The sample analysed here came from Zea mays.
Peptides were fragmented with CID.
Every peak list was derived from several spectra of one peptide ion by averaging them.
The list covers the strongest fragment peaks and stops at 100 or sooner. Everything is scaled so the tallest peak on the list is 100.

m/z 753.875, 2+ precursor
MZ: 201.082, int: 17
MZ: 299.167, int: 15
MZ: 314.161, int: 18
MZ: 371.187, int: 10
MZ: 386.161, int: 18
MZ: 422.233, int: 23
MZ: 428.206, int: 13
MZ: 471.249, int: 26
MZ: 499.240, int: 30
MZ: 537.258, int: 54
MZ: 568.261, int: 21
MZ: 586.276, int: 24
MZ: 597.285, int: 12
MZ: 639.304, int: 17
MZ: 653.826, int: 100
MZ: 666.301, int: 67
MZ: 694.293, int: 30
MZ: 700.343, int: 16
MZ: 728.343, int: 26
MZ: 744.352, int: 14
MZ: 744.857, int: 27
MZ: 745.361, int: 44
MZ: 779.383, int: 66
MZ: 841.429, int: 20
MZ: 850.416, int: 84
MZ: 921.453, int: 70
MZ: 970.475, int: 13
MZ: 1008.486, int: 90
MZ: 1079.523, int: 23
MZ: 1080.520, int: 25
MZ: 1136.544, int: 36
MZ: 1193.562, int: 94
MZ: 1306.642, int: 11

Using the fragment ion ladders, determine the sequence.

The precursor's neutral mass is 1505.735 Da, given m/z 753.875 and charge 2+.

y ions read from the C-terminal end; the starting point is water plus a proton (19.018):
y(n) 422.233: +403.215 = residues not identified by this step
y(n) 537.258: +115.025 = possibly D
y(n) 666.301: +129.043 = E
y(n) 779.383: +113.082 = L/I
y(n) 850.416: +71.033 = A
y(n) 921.453: +71.037 = A
y(n) 1008.486: +87.033 = S
y(n) 1079.523: +71.037 = A
y(n) 1136.544: +57.021 = G
y(n) 1193.562: +57.018 = G
y(n) 1306.642: +113.080 = L/I
From the last y ion to the whole peptide (MH+): 200.10 = a gap, perhaps L/I + S, or T + V

The b-ion series, read from the N-terminus, with a start of 1.007 (one proton):
b2 201.082: +200.075 = a gap, perhaps A + E, or C + P
b3 314.161: +113.079 = L/I
b4 371.187: +57.026 = G
b5 428.206: +57.019 = G
b6 499.240: +71.034 = A
b7 586.276: +87.036 = S
b9 728.343: +142.067 = possibly A + A
b10 841.429: +113.086 = L/I
b11 970.475: +129.046 = E

Together the steps give <200.075>LGGASAALE<115.025><403.215>, with each open stretch written as its mass. Mass does not tell L from I, so L stands for either.

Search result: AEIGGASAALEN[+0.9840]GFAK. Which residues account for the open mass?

The gap of 200.075 is AE, calculated 200.080.
The gap of 115.025 is N[+0.9840], calculated 115.027.
The gap of 403.215 is GFAK, calculated 403.222.
Total: 1505.736 Da calculated, 1505.735 Da from the precursor.

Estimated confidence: almost certain, 99%
Fragment ions: 653.826: y14²⁺, 1193.562: y13, 1008.486: y10, 850.416: y8, 921.453: y9, 666.301: y6, 779.383: y7, 537.258: y5, 745.361: parent-H2O²⁺ 13C, 1136.544: y12, 499.240: b6, 744.857: parent-H2O²⁺, 471.249: a6, 728.343: b9, 1080.520: y11 13C, 586.276: b7, 1079.523: y11, 422.233: y4, 568.261: b7-H2O, 841.429: b10, 314.161: b3, 639.304: b8-H2O, 201.082: b2, 700.343: a9, 299.167: internal IGGA, 970.475: b11, 428.206: b5, 597.285: y13²⁺, 1306.642: y14, 371.187: b4